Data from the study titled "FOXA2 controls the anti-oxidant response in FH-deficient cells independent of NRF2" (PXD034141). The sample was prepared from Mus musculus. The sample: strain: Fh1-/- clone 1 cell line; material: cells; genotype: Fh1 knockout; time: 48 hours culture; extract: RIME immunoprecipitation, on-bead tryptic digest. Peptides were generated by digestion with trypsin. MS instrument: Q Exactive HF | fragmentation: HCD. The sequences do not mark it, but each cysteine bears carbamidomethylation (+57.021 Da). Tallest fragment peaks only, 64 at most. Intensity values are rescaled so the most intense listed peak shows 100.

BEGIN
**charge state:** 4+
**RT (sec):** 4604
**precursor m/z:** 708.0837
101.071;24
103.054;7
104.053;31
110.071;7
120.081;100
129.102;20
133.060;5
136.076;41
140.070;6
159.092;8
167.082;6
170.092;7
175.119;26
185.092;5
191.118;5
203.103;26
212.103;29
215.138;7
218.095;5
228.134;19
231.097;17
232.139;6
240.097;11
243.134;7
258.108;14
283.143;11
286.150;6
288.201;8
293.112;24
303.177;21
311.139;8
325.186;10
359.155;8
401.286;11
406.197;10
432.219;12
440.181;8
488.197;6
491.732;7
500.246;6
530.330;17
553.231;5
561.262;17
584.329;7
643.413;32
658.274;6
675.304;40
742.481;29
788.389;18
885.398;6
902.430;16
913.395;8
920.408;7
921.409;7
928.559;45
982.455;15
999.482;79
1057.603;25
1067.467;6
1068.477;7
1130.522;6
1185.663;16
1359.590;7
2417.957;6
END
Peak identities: 175.12 (y1), 303.18 (y2), 432.22 (y3), 561.26 (y4), 675.30 (y5), 788.39 (y6), 902.43 (y7), 999.48 (y8), 500.25 (y8²⁺), 1130.52 (y9), 920.41 (b8), 1067.47 (b9), 1359.59 (b11), 286.15 (y2-NH3), 658.27 (y5-NH3), 885.40 (y7-NH3), 982.46 (y8-NH3), 491.73 (y8-NH3²⁺), 212.10 (internal PN), 215.14 (internal EI-CO), 228.13 (internal LN), 240.10 (internal EQ-H2O), 243.13 (internal EI), 258.11 (internal EQ), 283.14 (internal FY-CO), 293.11 (internal YE), 311.14 (internal FY), 325.19 (internal PNL), 359.16 (internal N(+0.98)KD), 406.20 (internal YEI), 440.18 (internal FYE), 101.07 (imm. Q), 104.05 (imm. M), 120.08 (imm. F), 136.08 (imm. Y), 921.41 (b8 isotope), 1068.48 (b9 isotope)
Peptide call: FN(+0.98)KDQQSAFYEILNMPNLNEEQR (prob. 80%); or FNKDQ(+0.98)QSAFYEILNMPNLNEEQR (prob. 10%); or FNKDQQ(+0.98)SAFYEILNMPNLNEEQR (prob. 5%)
Too few site-determining ions to place the modification firmly.
Protein match: Immunoglobulin G-binding protein A (spa, P38507); Location: 100-122; Organism: Staphylococcus aureus; Neutral mass: 2828.306 Da